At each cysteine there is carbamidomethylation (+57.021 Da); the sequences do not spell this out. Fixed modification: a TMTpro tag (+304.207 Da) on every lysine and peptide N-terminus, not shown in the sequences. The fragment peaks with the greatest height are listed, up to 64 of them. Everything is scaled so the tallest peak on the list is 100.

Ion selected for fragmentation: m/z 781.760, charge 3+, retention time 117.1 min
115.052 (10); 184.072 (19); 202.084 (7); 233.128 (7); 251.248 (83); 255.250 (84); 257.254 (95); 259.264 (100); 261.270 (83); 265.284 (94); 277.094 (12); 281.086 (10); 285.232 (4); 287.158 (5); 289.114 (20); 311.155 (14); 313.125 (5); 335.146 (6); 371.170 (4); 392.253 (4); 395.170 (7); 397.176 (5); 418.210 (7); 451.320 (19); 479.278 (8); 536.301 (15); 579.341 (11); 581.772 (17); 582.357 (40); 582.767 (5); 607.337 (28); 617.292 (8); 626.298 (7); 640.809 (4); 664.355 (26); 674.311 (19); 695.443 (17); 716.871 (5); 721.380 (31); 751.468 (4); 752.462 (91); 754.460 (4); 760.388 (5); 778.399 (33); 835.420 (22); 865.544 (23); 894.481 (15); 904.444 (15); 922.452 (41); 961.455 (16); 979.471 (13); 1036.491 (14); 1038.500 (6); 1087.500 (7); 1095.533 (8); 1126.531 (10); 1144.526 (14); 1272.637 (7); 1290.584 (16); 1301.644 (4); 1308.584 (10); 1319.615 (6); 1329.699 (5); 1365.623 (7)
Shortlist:
1) SSGAGGGGSGGSGAGGLIGLMK [0.99]
Protein's organism: Cricetulus griseus; Precursor neutral mass: 2342.258 Da; Residues whose order the peaks leave open: S1-S2, S12-G15
Peak labels:
451.320 y1
582.357 y2
695.443 y3
752.462 y4
865.544 y5
479.278 b2
536.301 b3
607.337 b4
664.355 b5
721.380 b6
778.399 b7
835.420 b8
922.452 b9
979.471 b10
1036.491 b11
1308.584 b15
1365.623 b16
760.388 b7-H2O
904.444 b9-H2O
961.455 b10-H2O
1290.584 b15-H2O
579.341 a4
289.114 int. SGGS

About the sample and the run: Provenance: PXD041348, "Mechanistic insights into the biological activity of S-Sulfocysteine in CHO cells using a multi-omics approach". The sample was prepared from Cricetulus griseus. The sample: run type: fraction series; strain: CHO-K1 GS; material: cells; extract: tryptic peptides, high pH reversed-phase fraction; fraction: fraction 4. Digestion was done with trypsin. Recorded on timsTOF Pro.